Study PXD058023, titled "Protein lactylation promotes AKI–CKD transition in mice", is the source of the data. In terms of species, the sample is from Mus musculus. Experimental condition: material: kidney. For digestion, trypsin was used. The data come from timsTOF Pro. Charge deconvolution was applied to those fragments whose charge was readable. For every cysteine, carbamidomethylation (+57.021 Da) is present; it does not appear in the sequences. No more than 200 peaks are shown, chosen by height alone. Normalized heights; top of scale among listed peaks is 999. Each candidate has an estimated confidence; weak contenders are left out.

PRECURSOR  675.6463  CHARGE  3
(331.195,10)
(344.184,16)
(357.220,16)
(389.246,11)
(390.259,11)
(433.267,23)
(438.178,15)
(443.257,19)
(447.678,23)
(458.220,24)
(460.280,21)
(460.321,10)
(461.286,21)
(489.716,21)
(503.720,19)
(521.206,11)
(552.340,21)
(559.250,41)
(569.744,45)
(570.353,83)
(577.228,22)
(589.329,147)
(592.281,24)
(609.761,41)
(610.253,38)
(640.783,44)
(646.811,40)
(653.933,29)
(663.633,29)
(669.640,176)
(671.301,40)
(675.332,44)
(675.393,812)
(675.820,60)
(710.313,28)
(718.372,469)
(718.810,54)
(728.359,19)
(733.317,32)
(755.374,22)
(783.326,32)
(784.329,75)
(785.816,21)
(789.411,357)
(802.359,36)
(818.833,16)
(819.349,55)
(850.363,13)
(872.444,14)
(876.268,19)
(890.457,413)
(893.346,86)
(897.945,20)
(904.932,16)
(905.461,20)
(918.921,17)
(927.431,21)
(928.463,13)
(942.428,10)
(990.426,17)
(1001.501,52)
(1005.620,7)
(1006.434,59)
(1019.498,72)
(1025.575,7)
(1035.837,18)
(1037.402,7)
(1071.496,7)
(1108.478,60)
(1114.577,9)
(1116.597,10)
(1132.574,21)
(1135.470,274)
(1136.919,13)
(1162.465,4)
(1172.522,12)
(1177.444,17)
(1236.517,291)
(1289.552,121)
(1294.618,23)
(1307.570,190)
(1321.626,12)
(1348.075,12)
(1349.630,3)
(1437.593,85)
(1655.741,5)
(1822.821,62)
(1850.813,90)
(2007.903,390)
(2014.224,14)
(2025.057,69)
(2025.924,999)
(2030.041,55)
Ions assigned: 389.246 (y(2)); 443.257 (y(3)-NH3); 503.720 (b(9)++); 577.228 (b(5)); 589.329 (y(4)); 609.761 (b(11)-H2O++); 610.253 (b(11)-NH3++); 646.811 (y(10)++); 669.640 (parent-H2O+++); 718.372 (y(5)); 718.810 (b(13)++); 733.317 (b(7)); 783.326 (b(14)++); 789.411 (y(6)); 802.359 (y(14)-NH3++); 872.444 (y(7)-H2O); 890.457 (y(7)); 893.346 (b(8)); 942.428 (b(9)-CH4SO); 1006.434 (b(9)); 1019.498 (y(8)); 1114.577 (y(9)-H2O); 1132.574 (y(9)); 1135.470 (b(10)); 1172.522 (b(11)-CH4SO); 1236.517 (b(11)); 1289.552 (b(12)-H2O); 1307.570 (b(12)); 1349.630 (y(11)); 1822.821 (a(16)); 1850.813 (b(16))
First choice: KM[Oxidation]EDGVGCLETAEEAK[hydroxyisobutyryl]R
Reliability: 90%
Elemental formula: C81H137N23O33S2
Precursor error: -1.0 ppm
Cleavages seen: 12 of 16
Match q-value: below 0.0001
Neutral mass: 2023.917 Da